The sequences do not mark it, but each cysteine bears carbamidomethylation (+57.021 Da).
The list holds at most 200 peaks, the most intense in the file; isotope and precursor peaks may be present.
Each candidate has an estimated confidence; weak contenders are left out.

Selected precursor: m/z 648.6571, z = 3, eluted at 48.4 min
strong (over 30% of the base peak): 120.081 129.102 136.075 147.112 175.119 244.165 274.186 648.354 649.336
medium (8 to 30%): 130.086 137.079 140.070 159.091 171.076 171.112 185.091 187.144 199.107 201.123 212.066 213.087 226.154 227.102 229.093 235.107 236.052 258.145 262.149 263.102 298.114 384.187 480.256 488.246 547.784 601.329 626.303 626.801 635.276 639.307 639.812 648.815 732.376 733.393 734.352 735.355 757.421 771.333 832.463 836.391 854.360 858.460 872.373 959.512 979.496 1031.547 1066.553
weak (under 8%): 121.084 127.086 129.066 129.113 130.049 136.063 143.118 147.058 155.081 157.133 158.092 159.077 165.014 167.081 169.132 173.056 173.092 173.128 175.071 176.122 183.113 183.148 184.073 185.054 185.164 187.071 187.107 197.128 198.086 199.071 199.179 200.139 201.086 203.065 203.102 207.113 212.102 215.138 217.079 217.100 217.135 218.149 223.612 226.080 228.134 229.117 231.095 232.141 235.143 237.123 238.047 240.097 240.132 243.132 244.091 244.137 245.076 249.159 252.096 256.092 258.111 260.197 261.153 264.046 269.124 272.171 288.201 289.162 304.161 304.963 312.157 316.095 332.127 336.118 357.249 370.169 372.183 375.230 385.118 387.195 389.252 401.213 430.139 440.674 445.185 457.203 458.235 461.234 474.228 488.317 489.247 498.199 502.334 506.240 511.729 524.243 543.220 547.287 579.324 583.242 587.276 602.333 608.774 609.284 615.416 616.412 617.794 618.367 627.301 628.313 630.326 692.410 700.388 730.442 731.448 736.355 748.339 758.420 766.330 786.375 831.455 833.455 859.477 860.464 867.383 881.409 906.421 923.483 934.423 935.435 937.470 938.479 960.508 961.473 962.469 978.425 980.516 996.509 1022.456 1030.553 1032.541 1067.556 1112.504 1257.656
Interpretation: TPGNSAGADTLTTGVISPER
Assignment confidence: firm
Mods: none
Calculated mass: 1942.9596 Da
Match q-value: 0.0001
Source protein: Maternal embryonic leucine zipper kinase (Melk, Q61846)
Residues: 474-493
Organism: Mus musculus
Neutral mass: 1942.949 Da
Annotated peaks:
175.119 → y1
304.161 → y2
401.213 → y3
488.246 → y4
601.329 → y5
700.388 → y6
757.421 → y7
858.460 → y8
959.512 → y9
480.256 → y9^2+
199.107 → b2
370.169 → b4
457.203 → b5
771.333 → b9
872.373 → b10
158.092 → y1-17
384.187 → y3-17
854.360 → b10-18
171.112 → a2
228.134 → a3
240.132 → internal-TGV-18
244.091 → internal-GAD
258.145 → internal-TGV
269.124 → internal-PGN
129.113 → imm. R
176.122 → y1 M+1
489.247 → y4 M+1
602.333 → y5 M+1
758.420 → y7 M+1
960.508 → y9 M+1
Further peaks fit a co-eluting peptide: EGM(ox)NIVEAMER/2 at m/z 647.79, with b2 187.071, y4 506.240, y5 635.276, y6 734.352, y8 961.473

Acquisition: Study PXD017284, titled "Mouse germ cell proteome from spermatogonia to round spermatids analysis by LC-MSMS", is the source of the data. Biological source: Mus musculus. The sample was digested using trypsin. Instrument used: Q Exactive HF. Fragmentation used: HCD.